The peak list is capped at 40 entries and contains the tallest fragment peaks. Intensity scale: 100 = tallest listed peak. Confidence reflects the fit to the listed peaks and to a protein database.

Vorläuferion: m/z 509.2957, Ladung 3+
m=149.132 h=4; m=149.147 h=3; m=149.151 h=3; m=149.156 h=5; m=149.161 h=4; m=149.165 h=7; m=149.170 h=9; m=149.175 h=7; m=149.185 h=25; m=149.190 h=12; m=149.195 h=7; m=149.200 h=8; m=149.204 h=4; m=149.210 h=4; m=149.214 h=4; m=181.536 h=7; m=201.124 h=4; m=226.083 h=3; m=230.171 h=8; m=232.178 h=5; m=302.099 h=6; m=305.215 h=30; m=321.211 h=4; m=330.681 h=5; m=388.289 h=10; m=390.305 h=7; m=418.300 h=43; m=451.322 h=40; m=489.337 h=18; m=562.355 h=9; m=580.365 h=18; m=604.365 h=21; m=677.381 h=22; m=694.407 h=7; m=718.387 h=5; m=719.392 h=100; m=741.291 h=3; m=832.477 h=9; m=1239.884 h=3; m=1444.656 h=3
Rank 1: [TMTpro]-LADDLNEK[TMTpro]
Conf.: 99%
Could also be: -
Mods: a TMTpro tag on the N-terminus and a TMTpro tag on K8
Calculated mass: 1524.8645 Da
Cleavages seen: 7 of 7
Fragment ions: {"b4": 719.39, "b1": 418.30, "y1": 451.32, "cleaved tag": 305.22, "y3-NH3": 677.38, "b3": 604.37, "y2": 580.37, "b2": 489.34, "b5": 832.48, "y2-H2O": 562.36, "y3": 694.41, "a1": 390.31, "int(ADD)": 302.10}

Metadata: The sample was sourced from Mus musculus. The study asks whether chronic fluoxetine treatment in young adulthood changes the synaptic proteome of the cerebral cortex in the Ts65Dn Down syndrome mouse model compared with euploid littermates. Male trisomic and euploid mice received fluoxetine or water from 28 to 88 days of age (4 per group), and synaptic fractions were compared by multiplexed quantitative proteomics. Experimental condition: strain: Ts65Dn x B6C3F1 offspring; material: cerebral cortex synaptic fraction; extract: Triton-insoluble synaptic fraction. Proteolysis: trypsin. Spectra from Orbitrap Fusion.